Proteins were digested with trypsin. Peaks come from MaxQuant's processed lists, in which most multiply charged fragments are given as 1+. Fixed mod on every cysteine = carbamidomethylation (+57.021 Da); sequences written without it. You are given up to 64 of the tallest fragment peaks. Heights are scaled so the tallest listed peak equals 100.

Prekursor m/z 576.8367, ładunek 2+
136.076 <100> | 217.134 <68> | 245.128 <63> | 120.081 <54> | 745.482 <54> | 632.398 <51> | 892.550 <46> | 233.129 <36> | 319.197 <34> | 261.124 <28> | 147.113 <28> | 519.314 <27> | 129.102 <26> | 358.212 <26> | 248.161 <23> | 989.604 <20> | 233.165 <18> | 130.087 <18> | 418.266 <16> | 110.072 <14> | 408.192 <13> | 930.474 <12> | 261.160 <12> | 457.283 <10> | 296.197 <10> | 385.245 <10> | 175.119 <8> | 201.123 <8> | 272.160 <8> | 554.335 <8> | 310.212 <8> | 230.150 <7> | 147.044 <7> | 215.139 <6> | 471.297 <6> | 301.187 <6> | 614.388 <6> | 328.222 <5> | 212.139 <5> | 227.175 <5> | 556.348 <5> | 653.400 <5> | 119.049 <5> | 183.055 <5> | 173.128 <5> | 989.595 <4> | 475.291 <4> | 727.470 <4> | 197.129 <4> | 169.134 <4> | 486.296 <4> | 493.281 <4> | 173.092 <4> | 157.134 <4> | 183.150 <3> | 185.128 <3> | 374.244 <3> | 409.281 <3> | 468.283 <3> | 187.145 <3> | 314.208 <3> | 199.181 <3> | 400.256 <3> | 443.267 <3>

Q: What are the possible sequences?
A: YPFILTVATK
Assignment confidence: 99%

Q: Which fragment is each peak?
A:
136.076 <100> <imm. Y> | 217.134 <68> <PF-CO internal> | 245.128 <63> <PF internal> | 120.081 <54> <imm. F> | 745.482 <54> <y7> | 632.398 <51> <y6> | 892.550 <46> <y8> | 233.129 <36> <a2> | 319.197 <34> <y3> | 261.124 <28> <b2> | 147.113 <28> <y1> | 519.314 <27> <y5> | 129.102 <26> <y1-H2O> | 358.212 <26> <PFI internal> | 248.161 <23> <y2> | 989.604 <20> <y9> | 233.165 <18> <FI-CO internal> | 130.087 <18> <y1-NH3> | 418.266 <16> <y4> | 110.072 <14> <unknown> | 408.192 <13> <b3> | 930.474 <12> <unknown> | 261.160 <12> <FI internal> | 457.283 <10> <unknown> | 296.197 <10> <LTV-H2O internal> | 385.245 <10> <LTVA internal> | 175.119 <8> <unknown> | 201.123 <8> <TV internal> | 272.160 <8> <TVA internal> | 554.335 <8> <unknown> | 310.212 <8> <ILT-H2O internal> | 230.150 <7> <y2-H2O> | 147.044 <7> <unknown> | 215.139 <6> <LT internal> | 471.297 <6> <PFIL internal> | 301.187 <6> <y3-H2O> | 614.388 <6> <y6-H2O> | 328.222 <5> <ILT internal> | 212.139 <5> <unknown> | 227.175 <5> <IL internal> | 556.348 <5> <unknown> | 653.400 <5> <unknown> | 119.049 <5> <unknown> | 183.055 <5> <unknown> | 173.128 <5> <TV-CO internal> | 989.595 <4> <unknown> | 475.291 <4> <FILT internal> | 727.470 <4> <y7-H2O> | 197.129 <4> <LT-H2O internal> | 169.134 <4> <unknown> | 486.296 <4> <y9-H2O++> | 493.281 <4> <unknown> | 173.092 <4> <AT internal> | 157.134 <4> <unknown> | 183.150 <3> <unknown> | 185.128 <3> <unknown> | 374.244 <3> <FIL internal> | 409.281 <3> <unknown> | 468.283 <3> <unknown> | 187.145 <3> <LT-CO internal> | 314.208 <3> <LTV internal> | 199.181 <3> <IL-CO internal> | 400.256 <3> <y4-H2O> | 443.267 <3> <unknown>

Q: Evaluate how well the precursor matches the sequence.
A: By calculation the m/z is 576.8368, which means an error of -0.2 ppm.

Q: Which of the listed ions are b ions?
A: b2 and b3.

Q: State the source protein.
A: Ubiquitin-protein ligase E3A (LOC118263371, A0A2H1VIH1, Spodoptera frugiperda), residues 515 to 524 (other genes whose proteins hold it: 1).

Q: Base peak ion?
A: The ion imm. Y gives the peak at m/z 136.076; it corresponds to the immonium ion of tyrosine.